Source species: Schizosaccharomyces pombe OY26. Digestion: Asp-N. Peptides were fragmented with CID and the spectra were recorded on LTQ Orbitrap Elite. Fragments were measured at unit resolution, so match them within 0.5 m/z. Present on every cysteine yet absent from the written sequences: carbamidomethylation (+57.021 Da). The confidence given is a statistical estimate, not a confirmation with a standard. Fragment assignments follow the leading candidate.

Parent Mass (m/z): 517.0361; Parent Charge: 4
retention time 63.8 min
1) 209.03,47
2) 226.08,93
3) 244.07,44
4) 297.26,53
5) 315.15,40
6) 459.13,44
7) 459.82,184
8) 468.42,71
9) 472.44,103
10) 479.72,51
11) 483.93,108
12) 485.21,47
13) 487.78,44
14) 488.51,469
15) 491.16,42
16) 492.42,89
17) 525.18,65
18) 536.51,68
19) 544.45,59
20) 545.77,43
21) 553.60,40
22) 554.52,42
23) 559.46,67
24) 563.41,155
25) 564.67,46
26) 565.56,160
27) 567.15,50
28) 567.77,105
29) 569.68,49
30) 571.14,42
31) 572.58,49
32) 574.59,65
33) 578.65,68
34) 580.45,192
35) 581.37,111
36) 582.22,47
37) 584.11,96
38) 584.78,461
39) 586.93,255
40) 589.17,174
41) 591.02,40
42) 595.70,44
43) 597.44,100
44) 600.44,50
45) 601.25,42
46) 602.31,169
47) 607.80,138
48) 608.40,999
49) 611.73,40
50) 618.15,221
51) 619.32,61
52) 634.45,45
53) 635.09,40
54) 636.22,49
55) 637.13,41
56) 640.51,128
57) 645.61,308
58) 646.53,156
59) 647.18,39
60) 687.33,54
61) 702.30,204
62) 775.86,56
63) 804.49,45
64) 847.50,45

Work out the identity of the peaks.
y(5)+	600.44
y(6)+ +S	687.33
y(10)++	589.17
y(11)++ +L	645.61
y(12)++ +I	702.30
y(15)++ +SGM(ox)	847.50
y(15)+++	565.56
y(16)+++ +G	584.78
y(17)+++ +A	608.40
b(2)+ +DK	244.07
b(3)+ +A	315.15
b(5)+ +GS	459.13
b(10)++	488.51
b(2)-H2O+	226.08
b(12)++ or b(18)+++	640.51

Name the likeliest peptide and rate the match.
DKAGSGM(ox)ILSRFVSPRSIK
Certainty: 99%

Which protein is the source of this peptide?
Probable delta-1-pyrroline-5-carboxylate dehydrogenase (SPBC24C6.04, O74766), residues 515 to 533.

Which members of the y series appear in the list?
y5, y6, y10, y11, y12, y15, y16 and y17.